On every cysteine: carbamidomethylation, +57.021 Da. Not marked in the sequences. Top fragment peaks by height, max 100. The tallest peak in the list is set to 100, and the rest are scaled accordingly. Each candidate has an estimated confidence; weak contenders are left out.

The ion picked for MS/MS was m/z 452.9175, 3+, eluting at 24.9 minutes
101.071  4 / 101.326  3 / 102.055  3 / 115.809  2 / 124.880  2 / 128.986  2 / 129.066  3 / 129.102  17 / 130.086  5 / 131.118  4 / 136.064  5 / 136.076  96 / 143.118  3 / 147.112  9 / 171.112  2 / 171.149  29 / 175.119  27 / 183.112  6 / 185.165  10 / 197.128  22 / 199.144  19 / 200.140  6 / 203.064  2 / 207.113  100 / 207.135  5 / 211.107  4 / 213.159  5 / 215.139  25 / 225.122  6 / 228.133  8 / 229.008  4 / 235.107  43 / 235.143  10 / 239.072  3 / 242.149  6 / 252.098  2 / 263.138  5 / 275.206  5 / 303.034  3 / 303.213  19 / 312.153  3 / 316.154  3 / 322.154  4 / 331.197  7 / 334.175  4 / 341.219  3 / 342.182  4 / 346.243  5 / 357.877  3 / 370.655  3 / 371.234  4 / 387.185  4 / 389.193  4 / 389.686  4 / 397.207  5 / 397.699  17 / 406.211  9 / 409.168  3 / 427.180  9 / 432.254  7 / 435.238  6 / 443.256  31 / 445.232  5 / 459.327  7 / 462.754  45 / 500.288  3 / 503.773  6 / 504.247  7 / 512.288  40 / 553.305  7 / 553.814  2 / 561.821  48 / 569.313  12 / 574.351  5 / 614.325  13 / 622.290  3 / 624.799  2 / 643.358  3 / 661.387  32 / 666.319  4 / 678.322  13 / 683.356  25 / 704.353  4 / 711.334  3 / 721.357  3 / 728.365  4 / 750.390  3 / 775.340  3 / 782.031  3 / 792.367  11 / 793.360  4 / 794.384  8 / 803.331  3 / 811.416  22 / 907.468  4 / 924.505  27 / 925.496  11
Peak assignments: 175.119: y1+ +R | 303.213: y2+ +K | 432.254: y3+ +E | 569.313: y4+ +H | 683.356: y5+ +N | 342.182: y5++ | 811.416: y6+ +Q | 406.211: y6++ | 924.505: y7+ +L | 462.754: y7++ | 512.288: y8++ +V | 561.821: y9++ +V | 643.358: y10++ +Y | 235.107: b2+ +AY | 334.175: b3+ +V | 925.496: b8+ | 794.384: y6-NH3+ | 397.207: y6-H2O++ | 397.699: y6-NH3++ | 503.773: y8-NH3++ | 553.305: y9-NH3++ | 207.113: a2+ | 171.149: internal VV-CO | 185.165: internal VL-CO | 199.144: internal VV | 213.159: internal VL | 235.143: internal YV-CO | 242.149: internal LQ | 263.138: internal YV | 341.219: internal VLQ | 101.071: imm. Q | 102.055: imm. E | 136.076: imm. Y
Shortlist:
* AYVVLQNHEKR (99%)
Precursor error: -0.2 ppm
Backbone bonds with an ion: 10 of 10
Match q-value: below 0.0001
Protein: Acyl-coenzyme A synthetase (BATR1942_12515, A0ABM5LZX6)
Protein positions: 462-472
Species: Bacillus atrophaeus
Order not fixed by the main ion series: none

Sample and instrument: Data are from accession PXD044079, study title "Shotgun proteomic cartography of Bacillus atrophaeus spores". The biological material was derived from Bacillus atrophaeus ATCC 9372. Shotgun proteomics was used to catalogue the proteome of Bacillus atrophaeus spores, a biological indicator used to test decontamination procedures. Four spore protein samples were analysed. Experimental condition: strain: ATCC 9372; material: spores; extract: SDS-PAGE single band, trypsin digest. Peptides were generated by digestion with trypsin. Source instrument: Q Exactive HF.